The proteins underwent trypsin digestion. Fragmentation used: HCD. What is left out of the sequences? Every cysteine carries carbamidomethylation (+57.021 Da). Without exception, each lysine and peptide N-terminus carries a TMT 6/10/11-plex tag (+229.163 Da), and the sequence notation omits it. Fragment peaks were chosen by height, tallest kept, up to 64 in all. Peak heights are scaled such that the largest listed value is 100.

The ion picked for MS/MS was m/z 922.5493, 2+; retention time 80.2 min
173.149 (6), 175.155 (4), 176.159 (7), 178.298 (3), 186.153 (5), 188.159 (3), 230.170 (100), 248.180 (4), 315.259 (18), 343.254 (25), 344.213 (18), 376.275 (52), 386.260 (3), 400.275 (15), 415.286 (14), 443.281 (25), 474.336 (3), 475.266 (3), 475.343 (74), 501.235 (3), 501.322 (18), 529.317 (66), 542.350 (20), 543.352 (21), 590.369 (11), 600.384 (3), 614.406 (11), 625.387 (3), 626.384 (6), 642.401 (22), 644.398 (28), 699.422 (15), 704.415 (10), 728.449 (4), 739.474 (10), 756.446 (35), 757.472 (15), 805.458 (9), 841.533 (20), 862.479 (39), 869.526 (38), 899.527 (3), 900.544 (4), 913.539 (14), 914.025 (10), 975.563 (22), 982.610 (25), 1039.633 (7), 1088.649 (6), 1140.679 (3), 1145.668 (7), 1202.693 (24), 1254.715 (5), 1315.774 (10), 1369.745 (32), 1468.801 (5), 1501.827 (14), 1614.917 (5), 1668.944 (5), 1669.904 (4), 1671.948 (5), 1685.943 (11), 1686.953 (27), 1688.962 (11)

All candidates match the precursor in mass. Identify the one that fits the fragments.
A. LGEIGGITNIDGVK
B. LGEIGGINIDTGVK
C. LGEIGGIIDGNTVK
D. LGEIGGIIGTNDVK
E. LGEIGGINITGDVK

The peptide is LGEIGGIIGTNDVK (D). Series b and y, matched ions: 17 for A, 17 for B, 19 for C, 24 for D and 19 for E.

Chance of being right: 0.99
Fragment assignments:
  230.170 tag ion
  475.343 y(2)
  529.317 b(3)
  376.275 y(1)
  862.479 y(6)
  869.526 b(7)
  756.446 b(6)
  1369.745 b(12)
  982.610 b(8)
  343.254 b(1)
  1202.693 y(10)
  975.563 y(7)
  642.401 b(4)
  841.533 a(7)
  315.259 a(1)
  501.322 a(3)
  699.422 b(5)
  400.275 b(2)
  1501.827 y(13)
  913.539 precursor-H2O²⁺
  614.406 a(4)
  590.369 y(3)
  914.025 precursor-NH3²⁺
  1315.774 y(11)
  704.415 y(4)
  805.458 y(5)
  1145.668 y(9)
  1039.633 b(9)
  1088.649 y(8)
  1254.715 b(11)
  728.449 a(6)
  1140.679 b(10)